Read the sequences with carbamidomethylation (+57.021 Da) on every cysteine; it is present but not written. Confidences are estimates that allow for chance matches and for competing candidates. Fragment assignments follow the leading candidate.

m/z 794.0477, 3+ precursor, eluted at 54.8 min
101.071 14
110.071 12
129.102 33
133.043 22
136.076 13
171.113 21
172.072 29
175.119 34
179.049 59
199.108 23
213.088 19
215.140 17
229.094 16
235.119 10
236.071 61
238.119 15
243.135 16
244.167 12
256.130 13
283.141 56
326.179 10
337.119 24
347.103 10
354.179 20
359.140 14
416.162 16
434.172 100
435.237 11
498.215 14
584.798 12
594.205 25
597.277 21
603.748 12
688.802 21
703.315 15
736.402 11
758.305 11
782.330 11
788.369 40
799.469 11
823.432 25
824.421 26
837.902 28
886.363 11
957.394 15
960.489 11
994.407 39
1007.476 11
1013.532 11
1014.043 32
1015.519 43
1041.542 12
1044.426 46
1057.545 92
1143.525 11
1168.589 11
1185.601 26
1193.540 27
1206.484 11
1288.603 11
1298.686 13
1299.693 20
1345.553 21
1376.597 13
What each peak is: imm Q 101.071, imm H 110.071, imm Y 136.076, b2 172.072, y1 175.119, b3 229.094, y3 435.237, y10-NH3^2 584.798, y6 736.402, parent-NH3^3 788.369, y7 823.432, y8 960.489, y9 1057.545, y10 1185.601, y11 1298.686, y11 13C 1299.693
Best candidate: NGGETSEMYLIQPHSSLTPYR - almost certain
PTMs: none
Chemical formula: C103H158N28O35S
Precursor error: +2.0 ppm
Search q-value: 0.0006
Source protein: Fibrinogen beta chain (FGB, A0A6J2DE39)
Protein positions: 240-260
Taxon: Zalophus californianus
Precursor neutral mass: 2379.121 Da
Probable co-eluting peptide: LESDVSAQMEYCR [z=2] - b2 243.135, y3 498.215, y6 886.363, y7 957.394, y8 1044.426, y11 1345.553

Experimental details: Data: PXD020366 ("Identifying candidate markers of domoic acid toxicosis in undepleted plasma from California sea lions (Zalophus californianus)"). The sample originates from Zalophus californianus. Recorded for this sample: material: plasma, undepleted. Proteolytic enzyme: trypsin. Recorded on Orbitrap Fusion Lumos.